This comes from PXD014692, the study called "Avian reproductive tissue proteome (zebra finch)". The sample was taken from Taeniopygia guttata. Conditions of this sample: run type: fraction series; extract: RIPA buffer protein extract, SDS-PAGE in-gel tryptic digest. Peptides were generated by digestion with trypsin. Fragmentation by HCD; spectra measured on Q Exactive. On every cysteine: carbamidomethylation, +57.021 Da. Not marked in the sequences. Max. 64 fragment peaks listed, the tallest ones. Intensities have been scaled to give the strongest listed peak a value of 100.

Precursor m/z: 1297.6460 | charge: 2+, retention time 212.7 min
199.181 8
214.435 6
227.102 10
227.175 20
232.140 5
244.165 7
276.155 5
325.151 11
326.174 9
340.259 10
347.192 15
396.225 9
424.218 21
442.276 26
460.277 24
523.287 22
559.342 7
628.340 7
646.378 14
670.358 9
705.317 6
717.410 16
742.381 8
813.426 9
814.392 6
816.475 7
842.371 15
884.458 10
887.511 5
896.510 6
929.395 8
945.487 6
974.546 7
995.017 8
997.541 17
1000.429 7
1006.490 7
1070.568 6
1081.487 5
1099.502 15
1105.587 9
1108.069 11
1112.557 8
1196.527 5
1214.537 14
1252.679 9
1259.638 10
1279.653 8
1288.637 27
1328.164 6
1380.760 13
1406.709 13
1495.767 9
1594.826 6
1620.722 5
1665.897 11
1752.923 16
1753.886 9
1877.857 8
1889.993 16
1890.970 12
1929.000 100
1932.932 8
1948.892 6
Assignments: {"internal-PE": 227.102, "y2": 276.155, "y3": 347.192, "y4": 460.277, "y5": 559.342, "y6": 646.378, "b6": 705.317, "y7": 717.410, "y8": 816.475, "b7": 842.371, "y9": 887.511, "b8": 929.395, "y18^2": 945.487, "y10": 974.546, "y19^2": 995.017, "b9": 1000.429, "b10-18": 1081.487, "b10": 1099.502, "y11": 1105.587, "y21^2": 1108.069, "b11-18": 1196.527, "b11": 1214.537, "y12": 1252.679, "prec-18^2": 1288.637, "y13": 1380.760, "y14": 1495.767, "y15": 1594.826, "b14": 1620.722, "y16": 1665.897, "y17": 1752.923, "b17": 1877.857, "y18": 1889.993, "b18": 1948.892}
Candidates:
1. EYSPEVHSAVDKFMSAVASVLAEK [very high, 99%]
Modifications: none | Molecular formula: C115H180N28O38S | Theoretical neutral mass: 2593.2734 Da | Mass error: +1.6 ppm | Bond coverage: 19 of 23 | Source protein: Hemoglobin alpha, subunit D (HBAD, B5FXM1) | Residues: 116-139 | Order taken from the database: E1-S3, P4-E5, E23-K24